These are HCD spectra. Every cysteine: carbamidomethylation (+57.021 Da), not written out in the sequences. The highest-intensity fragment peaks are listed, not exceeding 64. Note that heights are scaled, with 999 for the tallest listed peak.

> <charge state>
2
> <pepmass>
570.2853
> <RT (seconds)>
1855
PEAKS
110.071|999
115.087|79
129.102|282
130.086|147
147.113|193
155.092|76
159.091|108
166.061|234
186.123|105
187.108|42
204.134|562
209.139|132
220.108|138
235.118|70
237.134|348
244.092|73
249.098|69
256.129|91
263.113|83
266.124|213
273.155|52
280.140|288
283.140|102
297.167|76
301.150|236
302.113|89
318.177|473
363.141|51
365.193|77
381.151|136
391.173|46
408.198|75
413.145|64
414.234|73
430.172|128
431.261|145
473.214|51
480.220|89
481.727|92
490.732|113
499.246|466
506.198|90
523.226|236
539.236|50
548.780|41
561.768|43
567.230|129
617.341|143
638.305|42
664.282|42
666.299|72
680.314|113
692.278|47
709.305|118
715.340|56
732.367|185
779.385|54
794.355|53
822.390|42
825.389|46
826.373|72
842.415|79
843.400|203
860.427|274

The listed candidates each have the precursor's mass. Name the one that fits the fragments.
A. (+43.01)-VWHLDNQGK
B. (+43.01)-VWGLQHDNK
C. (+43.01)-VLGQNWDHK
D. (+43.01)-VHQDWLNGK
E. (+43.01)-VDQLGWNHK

D ((+43.01)-VHQDWLNGK).

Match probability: 99%
Assignments: {"110.07": "immonium H", "204.13": "y2", "318.18": "y3", "499.25": "y8++", "280.14": "b2", "129.10": "y1-H2O", "860.43": "y7", "523.23": "b4", "301.15": "y3-NH3", "266.12": "internal HQ", "843.40": "y7-NH3", "147.11": "y1", "732.37": "y6", "130.09": "y1-NH3", "431.26": "y4", "617.34": "y5", "381.15": "internal HQD", "567.23": "internal HQDW", "430.17": "internal QDW", "709.31": "b5", "490.73": "y8-NH3++", "159.09": "immonium W", "186.12": "y2-H2O", "506.20": "b4-NH3", "302.11": "internal DW", "842.42": "y7-H2O", "115.09": "a1", "408.20": "b3", "414.23": "y4-NH3", "244.09": "internal QD", "715.34": "y6-NH3", "692.28": "b5-NH3", "391.17": "b3-NH3", "561.77": "precursor-NH3++", "187.11": "y2-NH3", "822.39": "b6"}